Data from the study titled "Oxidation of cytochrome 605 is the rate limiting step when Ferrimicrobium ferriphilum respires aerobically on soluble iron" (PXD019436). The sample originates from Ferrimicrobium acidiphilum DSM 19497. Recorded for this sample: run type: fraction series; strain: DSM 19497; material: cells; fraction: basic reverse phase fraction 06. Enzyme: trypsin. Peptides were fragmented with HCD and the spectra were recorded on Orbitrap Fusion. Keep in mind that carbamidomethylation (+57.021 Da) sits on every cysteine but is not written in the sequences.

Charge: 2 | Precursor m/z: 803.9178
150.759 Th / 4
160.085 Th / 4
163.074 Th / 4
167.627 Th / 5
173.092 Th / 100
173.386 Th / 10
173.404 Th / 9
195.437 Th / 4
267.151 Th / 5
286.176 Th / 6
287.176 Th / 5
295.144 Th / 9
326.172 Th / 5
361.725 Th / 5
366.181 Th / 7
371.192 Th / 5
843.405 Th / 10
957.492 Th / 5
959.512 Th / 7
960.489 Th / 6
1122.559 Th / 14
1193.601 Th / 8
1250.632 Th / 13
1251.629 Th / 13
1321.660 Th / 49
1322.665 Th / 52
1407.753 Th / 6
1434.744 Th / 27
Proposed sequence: FFAILTEHYAGALPG
Est. probability: 0.99
PTMs: none | Chemical formula: C78H111N17O20 | Calculated monoisotopic mass: 1605.8191 Da | Bond coverage: 7 of 14 | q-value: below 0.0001 | Source protein: Threonine--tRNA ligase (thrZ, A0A0D8FXE8) | Position in protein: 522-536 | Taxon: Ferrimicrobium acidiphilum | Measured neutral mass: 1605.821 Da
Ion assignments:
- y2, 173.09
- a2, 267.15
- y3, 286.18
- b2, 295.14
- b3, 366.18
- b9, 1122.56
- b10, 1193.60
- b11, 1250.63
- b11 13C, 1251.63
- b12, 1321.66
- b12 13C, 1322.67
- b13, 1434.74